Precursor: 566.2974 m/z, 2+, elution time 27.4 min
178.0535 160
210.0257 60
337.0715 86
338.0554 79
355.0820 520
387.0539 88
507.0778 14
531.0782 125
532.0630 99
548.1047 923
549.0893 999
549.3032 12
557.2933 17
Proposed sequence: ADTDLALAVDK (60%)
Neutral mass: 1130.580 Da
Assigned peaks: 557.29: parent-H2O++

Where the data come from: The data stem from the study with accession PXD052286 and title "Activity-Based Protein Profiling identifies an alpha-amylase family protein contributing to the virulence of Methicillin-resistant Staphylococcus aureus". The biological material was derived from Staphylococcus aureus. The protease here was trypsin. Data were collected with CID fragmentation on LTQ Orbitrap.